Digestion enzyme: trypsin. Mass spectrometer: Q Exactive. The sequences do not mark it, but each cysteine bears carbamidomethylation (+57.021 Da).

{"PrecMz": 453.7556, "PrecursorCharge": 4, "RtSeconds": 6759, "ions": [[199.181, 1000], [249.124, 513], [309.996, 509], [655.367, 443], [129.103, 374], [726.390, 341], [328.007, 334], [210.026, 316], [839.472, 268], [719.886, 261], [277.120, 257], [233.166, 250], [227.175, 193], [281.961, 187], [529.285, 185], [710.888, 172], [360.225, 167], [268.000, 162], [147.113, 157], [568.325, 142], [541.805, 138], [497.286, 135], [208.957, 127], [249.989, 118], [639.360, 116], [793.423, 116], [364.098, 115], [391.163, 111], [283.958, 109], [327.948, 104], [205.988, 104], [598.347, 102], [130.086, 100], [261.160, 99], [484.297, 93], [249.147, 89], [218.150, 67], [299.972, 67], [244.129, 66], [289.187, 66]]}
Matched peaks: 129.103 (y1-H2O) | 130.086 (y1-NH3) | 147.113 (y1) | 199.181 (a2) | 218.150 (y2) | 227.175 (b2) | 233.166 (int(LF-CO)) | 244.129 (int(DK)) | 249.124 (int(FE-CO)) | 249.147 (y5²⁺) | 261.160 (int(LF)) | 277.120 (int(FE)) | 289.187 (y3) | 360.225 (y4) | 391.163 (int(FEN)) | 484.297 (y10²⁺) | 497.286 (y5) | 529.285 (y15³⁺) | 541.805 (y11²⁺) | 568.325 (y6) | 598.347 (y12²⁺) | 639.360 (y7) | 655.367 (y13²⁺) | 710.888 (y14-H2O²⁺) | 719.886 (y14²⁺) | 726.390 (y8) | 793.423 (y15²⁺) | 839.472 (y9)
Top candidate: LLFENLDKLSAAHAAAK
Estimated confidence: 99%
Monoisotopic mass: 1810.9941 Da
Intensity explained: 73%
Measured neutral mass: 1810.993 Da
Order not shown by the fragments: none